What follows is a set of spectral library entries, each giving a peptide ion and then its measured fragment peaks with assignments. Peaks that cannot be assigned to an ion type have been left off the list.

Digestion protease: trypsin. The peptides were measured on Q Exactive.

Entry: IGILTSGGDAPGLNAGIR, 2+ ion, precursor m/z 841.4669
- {143.118, 105} [a2]
- {171.113, 184} [b2]
- {175.118, 154} [y1]
- {187.144, 34} [int LT-CO]
- {197.128, 58} [int LT-H2O]
- {199.180, 63} [int IL-CO]
- {215.139, 149} [int LT]
- {227.174, 45} [int IL]
- {284.197, 352} [b3]
- {317.107, 28} [int SGGD]
- {385.244, 32} [int GILT]
- {416.259, 45} [y4]
- {530.301, 39} [y5]
- {780.430, 39} [y8-NH3]
- {797.464, 587} [y8]
- {868.502, 999} [y9]
- {983.509, 56} [y10]
- {1040.546, 53} [y11]
- {1097.557, 380} [y12]
- {1184.611, 623} [y13]
- {1285.656, 408} [y14]
Confidence: 99%